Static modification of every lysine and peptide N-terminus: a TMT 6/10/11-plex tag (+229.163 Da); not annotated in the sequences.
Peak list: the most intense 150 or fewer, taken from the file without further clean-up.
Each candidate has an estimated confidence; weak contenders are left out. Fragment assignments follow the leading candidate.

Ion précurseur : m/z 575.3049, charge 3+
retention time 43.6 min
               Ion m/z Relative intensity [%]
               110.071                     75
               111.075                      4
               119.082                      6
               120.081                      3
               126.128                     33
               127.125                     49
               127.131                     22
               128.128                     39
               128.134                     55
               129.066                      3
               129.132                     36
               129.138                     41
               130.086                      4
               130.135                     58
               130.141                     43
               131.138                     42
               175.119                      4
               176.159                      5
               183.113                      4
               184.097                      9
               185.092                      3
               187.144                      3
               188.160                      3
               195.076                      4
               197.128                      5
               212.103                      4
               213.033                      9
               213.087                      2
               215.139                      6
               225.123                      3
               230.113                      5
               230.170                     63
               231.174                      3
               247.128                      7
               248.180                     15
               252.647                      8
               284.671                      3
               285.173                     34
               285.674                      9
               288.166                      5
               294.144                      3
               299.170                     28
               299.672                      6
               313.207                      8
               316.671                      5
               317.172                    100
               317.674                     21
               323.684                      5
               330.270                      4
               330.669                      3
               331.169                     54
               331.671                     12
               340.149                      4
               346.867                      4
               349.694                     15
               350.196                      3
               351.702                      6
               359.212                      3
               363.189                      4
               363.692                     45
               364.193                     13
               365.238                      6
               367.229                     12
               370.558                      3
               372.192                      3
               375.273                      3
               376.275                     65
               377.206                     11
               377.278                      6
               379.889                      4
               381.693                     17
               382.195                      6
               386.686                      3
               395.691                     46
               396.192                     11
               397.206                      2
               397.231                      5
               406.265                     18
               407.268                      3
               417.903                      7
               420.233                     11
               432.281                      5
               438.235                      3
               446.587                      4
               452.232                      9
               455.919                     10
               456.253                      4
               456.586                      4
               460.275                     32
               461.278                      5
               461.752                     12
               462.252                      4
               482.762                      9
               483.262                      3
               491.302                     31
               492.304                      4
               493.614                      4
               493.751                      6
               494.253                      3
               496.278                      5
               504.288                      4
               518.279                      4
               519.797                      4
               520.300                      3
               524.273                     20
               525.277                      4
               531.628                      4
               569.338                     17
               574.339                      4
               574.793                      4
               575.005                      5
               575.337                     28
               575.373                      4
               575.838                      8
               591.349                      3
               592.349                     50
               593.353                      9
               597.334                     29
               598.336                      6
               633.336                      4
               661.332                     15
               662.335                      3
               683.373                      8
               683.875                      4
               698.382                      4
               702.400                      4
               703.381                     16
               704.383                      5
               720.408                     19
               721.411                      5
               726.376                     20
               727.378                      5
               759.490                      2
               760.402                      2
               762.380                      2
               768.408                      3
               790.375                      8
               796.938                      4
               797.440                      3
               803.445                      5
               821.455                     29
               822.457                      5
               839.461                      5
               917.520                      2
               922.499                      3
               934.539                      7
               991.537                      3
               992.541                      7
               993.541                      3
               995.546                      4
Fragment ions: immonium H 110.071 | y1 376.275 | cleaved tag 230.170 | reporter ion 130.135 | reporter ion 128.134 | b3++ 331.169 | y3 592.349 | reporter ion 127.125 | b4++ 395.691 | reporter ion 130.141 | reporter ion 131.138 | reporter ion 129.138 | reporter ion 128.128 | reporter ion 129.132 | reporter ion 126.128 | b2-CH4SO 460.275 | y2 491.302 | y5 821.455 | b3-CH4SO 597.334 | reporter ion 127.131 | b2 524.273 | b4-CH4SO 726.376 | y4 720.408 | y4-NH3 703.381 | b3 661.332 | b3++ iso1 331.671 | b4++ iso1 396.192 | b1 377.206 | b5++ 452.232 | y3 iso1 593.353 | b4 790.375 | y6 934.539 | y4-H2O++ 351.702 | int LT 215.139 | b3-CH4SO iso1 598.336 | b6-H2O++ 493.751 | y1 iso1 377.278 | int LT-H2O 197.128 | y3-NH3++ 288.166 | y5 iso1 822.457 | b5-CH4SO 839.461 | a2 496.278 | b2-CH4SO iso1 461.278 | y4 iso1 721.411 | b4-CH4SO iso1 727.378 | int TQ 230.113 | y4-NH3 iso1 704.383 | y5-H2O 803.445 | y4-H2O 702.400 | a3 633.336 | y2 iso1 492.304 | int TQ-H2O 212.103 | y3-H2O 574.339 | b2 iso1 525.277 | immonium H iso1 111.075 | b3 iso1 662.335 | immonium F 120.081 | int LT-CO 187.144 | b4-H2O++ 386.686 | cleaved tag iso1 231.174 | b6-H2O++ iso1 494.253 | a4 762.380 | y6-NH3 917.520
Putative peptide: M[+15.9949]FHELTQTDK (near certain)
Share of listed intensity explained: 63% | Backbone bonds with an ion: 9 of 9 | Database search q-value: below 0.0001 | Protein match: C-1-tetrahydrofolate synthase, cytoplasmic (MTHFD1, A0A9L0SVF2) | Location: 464-473

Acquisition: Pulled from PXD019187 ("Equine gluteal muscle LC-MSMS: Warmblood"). The sample derives from Equus caballus. Experimental condition: strain: Warmblood; material: gluteus medius muscle; mixed groups: myofibrillar myopathy and control horses in one TMT10 set; extract: RIPA buffer protein extract, tryptic peptides. Enzyme used for proteolysis: trypsin. The mass spectrometer used for acquisition was Q Exactive HF.